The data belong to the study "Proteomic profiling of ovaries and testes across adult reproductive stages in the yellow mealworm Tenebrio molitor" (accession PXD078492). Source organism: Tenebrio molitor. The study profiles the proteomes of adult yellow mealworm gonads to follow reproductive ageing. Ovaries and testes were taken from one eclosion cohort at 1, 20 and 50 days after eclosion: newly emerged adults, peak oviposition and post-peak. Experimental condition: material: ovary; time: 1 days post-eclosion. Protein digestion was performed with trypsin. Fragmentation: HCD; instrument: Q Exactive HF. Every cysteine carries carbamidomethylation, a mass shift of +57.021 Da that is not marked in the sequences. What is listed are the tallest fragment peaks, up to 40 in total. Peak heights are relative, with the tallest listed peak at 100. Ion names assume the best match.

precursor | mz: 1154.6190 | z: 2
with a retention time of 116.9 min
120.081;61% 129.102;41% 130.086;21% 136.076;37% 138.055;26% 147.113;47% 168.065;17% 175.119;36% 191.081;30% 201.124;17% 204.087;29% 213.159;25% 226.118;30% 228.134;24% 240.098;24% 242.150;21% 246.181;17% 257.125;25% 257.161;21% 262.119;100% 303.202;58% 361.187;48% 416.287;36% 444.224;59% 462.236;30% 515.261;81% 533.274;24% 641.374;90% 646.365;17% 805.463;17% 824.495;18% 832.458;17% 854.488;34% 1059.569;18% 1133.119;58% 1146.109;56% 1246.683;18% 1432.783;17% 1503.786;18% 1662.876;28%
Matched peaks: y1 +K (147.11) | y2 +V (246.18) | y3 +G (303.20) | y4 +L (416.29) | y7 +FNQ (805.46) | y12 (1432.78) | y14 +TE (1662.88) | y19²⁺ (1059.57) | b1 +(+43.01)-F (191.08) | b2 +A (262.12) | b3 +V (361.19) | b4 +T (462.24) | b5 +A (533.27) | b6 +L (646.37) | b11 (1246.68) | b13 +QE (1503.79) | y1-H2O (129.10) | y1-NH3 (130.09) | b4-H2O (444.22) | b5-H2O (515.26) | precursor-NH3²⁺ (1146.11) | VT internal (201.12) | QL internal (242.15) | immonium F (120.08)
Sequences that fit:
1. (+43.01)-FAVTALTETLRQEFNQLGVK (90%)
Modifications: carbamylation on the N-terminus; Molecular formula: C103H166N28O32; Monoisotopic mass: 2307.2223 Da; Precursor error: +0.5 ppm; Backbone bonds with an ion: 13 of 19; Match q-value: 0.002; Protein's organism: Tenebrio molitor; Stretches of unproven order: T7-E8, T9-R11, Q12-E13, F14-Q16